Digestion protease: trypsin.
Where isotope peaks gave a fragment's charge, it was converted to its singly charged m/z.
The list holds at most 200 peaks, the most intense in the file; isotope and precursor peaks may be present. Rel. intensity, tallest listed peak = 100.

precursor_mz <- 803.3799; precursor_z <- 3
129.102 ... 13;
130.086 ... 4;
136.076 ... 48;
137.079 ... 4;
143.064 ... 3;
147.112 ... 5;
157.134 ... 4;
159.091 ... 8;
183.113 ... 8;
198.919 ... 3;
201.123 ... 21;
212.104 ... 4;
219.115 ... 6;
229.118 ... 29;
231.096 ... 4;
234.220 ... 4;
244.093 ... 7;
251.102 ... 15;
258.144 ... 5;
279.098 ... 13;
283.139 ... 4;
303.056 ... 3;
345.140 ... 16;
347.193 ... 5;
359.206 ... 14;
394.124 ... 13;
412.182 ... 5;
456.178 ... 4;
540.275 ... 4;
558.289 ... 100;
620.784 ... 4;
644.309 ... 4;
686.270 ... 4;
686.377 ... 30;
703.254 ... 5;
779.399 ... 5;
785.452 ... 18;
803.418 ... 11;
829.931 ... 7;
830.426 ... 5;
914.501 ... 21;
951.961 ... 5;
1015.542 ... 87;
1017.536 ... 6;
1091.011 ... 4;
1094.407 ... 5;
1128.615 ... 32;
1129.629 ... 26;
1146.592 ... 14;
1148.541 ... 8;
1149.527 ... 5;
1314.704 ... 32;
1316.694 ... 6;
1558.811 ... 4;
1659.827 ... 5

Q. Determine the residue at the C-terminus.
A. Lysine (K).

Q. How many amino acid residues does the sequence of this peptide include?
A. Number of residues: 20.

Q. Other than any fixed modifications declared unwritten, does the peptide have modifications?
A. No, nothing to report.

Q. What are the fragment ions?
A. y1 +K 147.11 | y3 +AE 347.19 | y5 +PN 558.29 | y6 +K 686.38 | y7 +V 785.45 | y8 +E 914.50 | y9 +T 1015.54 | y10 +L 1128.62 | y11 +W 1314.70 | y13^2 +NE 779.40 | y14^2 +T 829.93 | b2 +ID 229.12 | y1-H2O 129.10 | y1-NH3 130.09 | y2-H2O 258.14 | y5-H2O 540.28 | a2 201.12 | int. PN 212.10 | int. TE 231.10 | int. DQ 244.09 | int. DY-CO 251.10 | int. DY 279.10 | int. PNA 283.14 | int. DQT 345.14 | int. DYD 394.12 | int. PNAE 412.18 | imm. Y 136.08 | imm. W 159.09 | imm. Y iso1 137.08 | y14^2 iso1 830.43

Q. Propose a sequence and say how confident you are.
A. IDYDDQTNEWLTEVKPNAEK
Chance of being right: 99%

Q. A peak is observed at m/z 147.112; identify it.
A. That peak, m/z 147.112, is y1: the last residue (K), charge 1+.

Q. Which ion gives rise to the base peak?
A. The m/z 558.289 peak is y5, meaning the last 5 residues (PNAEK), charge 1+.

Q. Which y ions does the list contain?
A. y1, y3, y5, y6, y7, y8, y9, y10, y11, y13 and y14.

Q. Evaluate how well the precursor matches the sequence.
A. The calculated m/z comes out at 803.3799, for an error of 0.0 ppm.